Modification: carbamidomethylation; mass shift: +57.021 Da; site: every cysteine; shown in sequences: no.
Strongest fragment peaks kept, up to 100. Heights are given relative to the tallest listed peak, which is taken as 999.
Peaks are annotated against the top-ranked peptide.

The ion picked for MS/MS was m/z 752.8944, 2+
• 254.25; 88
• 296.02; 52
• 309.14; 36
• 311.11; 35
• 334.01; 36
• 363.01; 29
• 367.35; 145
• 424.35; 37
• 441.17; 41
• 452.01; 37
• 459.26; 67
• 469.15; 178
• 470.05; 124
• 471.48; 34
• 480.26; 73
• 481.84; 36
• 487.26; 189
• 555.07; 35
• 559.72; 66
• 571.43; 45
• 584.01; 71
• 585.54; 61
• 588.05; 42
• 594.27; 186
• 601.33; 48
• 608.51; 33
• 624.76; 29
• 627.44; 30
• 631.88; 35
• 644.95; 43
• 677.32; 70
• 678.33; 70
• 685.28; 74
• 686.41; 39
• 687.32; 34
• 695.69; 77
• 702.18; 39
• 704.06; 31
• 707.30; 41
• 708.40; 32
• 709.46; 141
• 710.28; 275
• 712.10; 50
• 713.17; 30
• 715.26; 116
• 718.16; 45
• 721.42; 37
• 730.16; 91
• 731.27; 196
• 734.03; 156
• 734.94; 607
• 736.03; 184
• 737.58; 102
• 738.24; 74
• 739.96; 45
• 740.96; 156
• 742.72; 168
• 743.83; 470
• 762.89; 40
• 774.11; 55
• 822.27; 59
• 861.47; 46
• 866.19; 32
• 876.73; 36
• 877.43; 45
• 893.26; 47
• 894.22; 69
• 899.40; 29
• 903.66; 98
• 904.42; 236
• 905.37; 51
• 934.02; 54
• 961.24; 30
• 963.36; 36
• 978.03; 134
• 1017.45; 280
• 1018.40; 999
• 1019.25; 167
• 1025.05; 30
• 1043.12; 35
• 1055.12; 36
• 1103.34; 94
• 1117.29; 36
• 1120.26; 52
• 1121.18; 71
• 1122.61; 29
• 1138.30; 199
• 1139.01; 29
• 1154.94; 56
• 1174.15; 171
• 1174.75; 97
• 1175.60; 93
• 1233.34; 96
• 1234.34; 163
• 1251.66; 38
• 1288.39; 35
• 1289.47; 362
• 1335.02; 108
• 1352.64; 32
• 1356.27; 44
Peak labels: 254.25: y2, 367.35: y3, 459.26: a5, 469.15: b5-18, 480.26: y4, 487.26: b5, 594.27: y5, 601.33: b6, 730.16: b7-18, 731.27: b7-17, 743.83: p-18(2+), 893.26: b8-18, 894.22: b8-17, 904.42: y7, 905.37: y7+i, 1018.40: y8, 1019.25: y8+i, 1138.30: b10, 1174.75: y10, 1233.34: b11-18, 1234.34: b11-17, 1251.66: b11, 1289.47: y11, 1352.64: b12
Match: NTDGVNFYNILTK[Label:13C(6)] (very high)
PTMs: a heavy SILAC label on K13 | Elemental formula: C61[13C]6H103N17O22 | Error: +5.2 ppm | Share of listed intensity explained: 43% | Bond coverage: 9 of 12 | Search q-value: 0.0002 | From protein: Retinoid-inducible serine carboxypeptidase (Scpep1, Q920A5) | Species: Mus musculus | Precursor neutral mass: 1503.774 Da | Order taken from the database: N1-T2, G4-V5, F7-Y8

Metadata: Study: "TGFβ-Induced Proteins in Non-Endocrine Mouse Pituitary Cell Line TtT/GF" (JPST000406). The sample material stems from Mus musculus. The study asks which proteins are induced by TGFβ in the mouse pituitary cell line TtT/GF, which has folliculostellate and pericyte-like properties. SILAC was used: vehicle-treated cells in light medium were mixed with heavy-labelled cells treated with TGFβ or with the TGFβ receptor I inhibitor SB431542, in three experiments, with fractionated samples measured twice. Sample details: strain: TtT/GF; material: cultured cells; silac mix: vehicle (light) and SB431542 TGFβ receptor I inhibitor (heavy); fraction: fraction 6. The protease here was trypsin. Recorded on LTQ Orbitrap. MS2 resolution: low (0.5 m/z tolerance).